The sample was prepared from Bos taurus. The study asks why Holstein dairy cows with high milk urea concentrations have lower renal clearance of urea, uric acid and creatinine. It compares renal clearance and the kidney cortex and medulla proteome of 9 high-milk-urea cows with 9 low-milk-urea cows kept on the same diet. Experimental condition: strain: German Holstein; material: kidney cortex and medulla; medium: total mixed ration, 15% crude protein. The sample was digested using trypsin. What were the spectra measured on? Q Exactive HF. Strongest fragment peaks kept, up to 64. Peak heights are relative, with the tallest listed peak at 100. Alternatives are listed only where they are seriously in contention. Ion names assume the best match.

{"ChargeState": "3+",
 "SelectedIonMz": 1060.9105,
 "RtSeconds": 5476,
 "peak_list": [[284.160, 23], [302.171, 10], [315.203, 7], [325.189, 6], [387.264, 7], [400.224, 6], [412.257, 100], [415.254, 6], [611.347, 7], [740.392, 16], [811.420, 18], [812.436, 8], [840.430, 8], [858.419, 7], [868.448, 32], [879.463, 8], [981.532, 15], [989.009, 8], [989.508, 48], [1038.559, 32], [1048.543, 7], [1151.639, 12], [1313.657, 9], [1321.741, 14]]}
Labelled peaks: 315.20 y3 +PAK, 412.26 y4 +P, 611.35 y6 +AQ, 740.39 y7 +E, 811.42 y8 +A, 868.45 y9 +G, 981.53 y10 +L, 1038.56 y11 +G, 1151.64 y12 +L, 1321.74 y14 +GL, 302.17 b3 +STL, 415.25 b4 +I, 284.16 b3-H2O, 858.42 b9-H2O
Interpretation: STLITDGSTPINLFNTALGLLGLGAEAQPPAK
Assignment confidence: high, 90%
Formula: C142H234N36O46; Precursor error: +0.6 ppm; Matched intensity: 72%; Cleavages seen: 12 of 31; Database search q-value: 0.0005; From protein: Major vault protein (MVP, Q3SYU9); Position in protein: 829-860; Order not shown by the fragments: S1-L3, T5-L18, G19-L20, A27-Q28, P30-K32